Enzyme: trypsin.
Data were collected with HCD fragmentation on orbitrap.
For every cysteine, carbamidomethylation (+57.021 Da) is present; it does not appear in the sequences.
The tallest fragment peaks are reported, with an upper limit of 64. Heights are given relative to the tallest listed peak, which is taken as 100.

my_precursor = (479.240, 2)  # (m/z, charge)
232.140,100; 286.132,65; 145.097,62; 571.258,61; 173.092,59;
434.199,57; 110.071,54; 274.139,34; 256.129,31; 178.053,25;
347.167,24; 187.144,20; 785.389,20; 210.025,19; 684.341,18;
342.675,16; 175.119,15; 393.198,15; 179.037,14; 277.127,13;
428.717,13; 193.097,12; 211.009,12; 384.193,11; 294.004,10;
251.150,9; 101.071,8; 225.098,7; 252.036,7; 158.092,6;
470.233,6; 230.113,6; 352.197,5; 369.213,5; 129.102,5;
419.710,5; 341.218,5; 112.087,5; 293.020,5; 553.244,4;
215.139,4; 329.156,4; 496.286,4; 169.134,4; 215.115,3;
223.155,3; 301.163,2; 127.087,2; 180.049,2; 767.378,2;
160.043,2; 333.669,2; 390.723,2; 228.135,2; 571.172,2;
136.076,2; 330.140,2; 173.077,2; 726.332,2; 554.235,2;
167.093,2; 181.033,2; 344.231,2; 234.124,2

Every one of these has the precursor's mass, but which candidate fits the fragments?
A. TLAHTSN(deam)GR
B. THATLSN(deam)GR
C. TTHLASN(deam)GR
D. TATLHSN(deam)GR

The answer is D. Number of matched b and y ions: 7 for A, 6 for B, 6 for C and 13 for D.

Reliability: 0.99
Annotation:
- y2+, 232.140
- y5++, 286.132
- a2+, 145.097
- y5+, 571.258
- b2+, 173.092
- y4+, 434.199
- imm. H, 110.071
- b3+, 274.139
- b3-H2O+, 256.129
- y3+, 347.167
- int(TL-CO), 187.144
- y7+, 785.389
- y6+, 684.341
- y6++, 342.675
- y1+, 175.119
- y7++, 393.198
- y5-H2O++, 277.127
- y8++, 428.717
- y7-H2O++, 384.193
- int(LH), 251.150
- int(HS), 225.098
- y1-NH3+, 158.092
- parent-H2O++, 470.233
- int(TLH), 352.197
- b4-H2O+, 369.213
- y8-H2O++, 419.710
- imm. R-NH3, 112.087
- y5-H2O+, 553.244
- int(TL), 215.139
- y3-H2O+, 329.156
- y2-NH3+, 215.115
- int(LH-CO), 223.155
- y7-H2O+, 767.378
- y6-H2O++, 333.669
- y3-NH3+, 330.140
- y5-NH3+, 554.235